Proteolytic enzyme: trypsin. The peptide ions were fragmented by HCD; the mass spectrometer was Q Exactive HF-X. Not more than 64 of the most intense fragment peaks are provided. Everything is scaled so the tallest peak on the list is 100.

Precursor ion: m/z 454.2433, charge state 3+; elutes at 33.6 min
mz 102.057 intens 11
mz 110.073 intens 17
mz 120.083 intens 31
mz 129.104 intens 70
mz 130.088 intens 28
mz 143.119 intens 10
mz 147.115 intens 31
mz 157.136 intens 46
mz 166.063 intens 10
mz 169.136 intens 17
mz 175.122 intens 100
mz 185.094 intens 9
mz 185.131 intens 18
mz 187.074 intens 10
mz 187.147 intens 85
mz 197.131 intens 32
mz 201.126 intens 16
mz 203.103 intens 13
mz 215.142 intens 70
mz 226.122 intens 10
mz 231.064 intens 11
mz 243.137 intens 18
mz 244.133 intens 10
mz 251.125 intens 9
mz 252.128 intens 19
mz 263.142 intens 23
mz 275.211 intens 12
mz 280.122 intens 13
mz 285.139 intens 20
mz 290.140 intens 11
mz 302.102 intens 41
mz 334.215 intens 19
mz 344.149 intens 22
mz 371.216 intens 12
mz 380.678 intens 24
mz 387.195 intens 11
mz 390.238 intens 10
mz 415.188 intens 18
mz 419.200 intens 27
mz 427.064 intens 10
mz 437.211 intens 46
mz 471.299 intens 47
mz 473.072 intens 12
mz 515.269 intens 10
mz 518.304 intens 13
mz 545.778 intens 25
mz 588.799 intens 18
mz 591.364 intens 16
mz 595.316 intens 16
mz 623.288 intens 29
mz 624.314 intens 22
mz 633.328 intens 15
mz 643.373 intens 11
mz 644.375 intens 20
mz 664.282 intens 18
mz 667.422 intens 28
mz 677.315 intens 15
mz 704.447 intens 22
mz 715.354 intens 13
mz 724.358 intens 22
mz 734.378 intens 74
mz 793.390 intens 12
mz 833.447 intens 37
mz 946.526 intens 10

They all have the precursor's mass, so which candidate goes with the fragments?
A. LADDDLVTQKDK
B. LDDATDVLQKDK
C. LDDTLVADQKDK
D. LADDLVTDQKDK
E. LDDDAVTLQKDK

LADDLVTDQKDK, option D. The b and y ion matches total 7 for A, 6 for B, 5 for C, 10 for D and 4 for E.

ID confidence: 99%
Assigned peaks:
147.115	y1
390.238	y3
518.304	y4
633.328	y5
734.378	y6
833.447	y7
946.526	y8
588.799	y10 2+
624.314	y11 2+
185.131	b2
415.188	b4
129.104	y1-H2O
130.088	y1-NH3
244.133	y2-H2O
157.136	a2
387.195	a4
302.102	ADD internal
344.149	DDL internal